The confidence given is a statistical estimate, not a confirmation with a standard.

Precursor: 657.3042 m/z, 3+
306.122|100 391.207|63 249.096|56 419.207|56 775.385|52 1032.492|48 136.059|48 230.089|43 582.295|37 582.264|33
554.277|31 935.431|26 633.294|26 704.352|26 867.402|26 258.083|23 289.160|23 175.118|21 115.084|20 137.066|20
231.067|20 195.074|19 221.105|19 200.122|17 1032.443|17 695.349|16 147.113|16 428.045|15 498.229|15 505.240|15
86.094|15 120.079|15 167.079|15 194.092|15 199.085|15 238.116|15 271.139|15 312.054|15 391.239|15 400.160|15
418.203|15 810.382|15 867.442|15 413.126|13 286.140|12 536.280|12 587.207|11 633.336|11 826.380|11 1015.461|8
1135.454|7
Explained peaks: 306.12: b3+, 391.21: a4+, 249.10: b2+, 419.21: b4+, 582.26: b5+, 633.29: y5+, 867.40: b8+, 289.16: y2+, 175.12: y1+, 221.11: a2+, 1032.44: y9+, 695.35: b6+, 505.24: y4+, 86.09: imm(L/I), 271.14: int(AAQ), 418.20: y3+, 810.38: b7+, 286.14: int(IDG)
Best candidate: [Gln->pyro-Glu]-QHGLYIDGAPC[Carbamidomethyl]AAQSENR
Conf.: high, 99%
Modified residues: cyclisation to pyroglutamate on the N-terminus and carbamidomethylation on C11
Formula: C82H124N26O29S
Theoretical neutral mass: 1968.8748 Da
Mass error: +8.1 ppm
Matched intensity: 44%
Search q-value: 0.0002
Neutral mass: 1968.891 Da
Order not shown by the fragments: Q1-H2, P10-A13

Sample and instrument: Taxonomy: Klebsiella pneumoniae. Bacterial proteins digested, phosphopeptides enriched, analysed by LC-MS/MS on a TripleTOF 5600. Recorded for this sample: extract: phosphopeptide enrichment. Protease for the digest: trypsin. MS/MS acquired on TripleTOF 5600.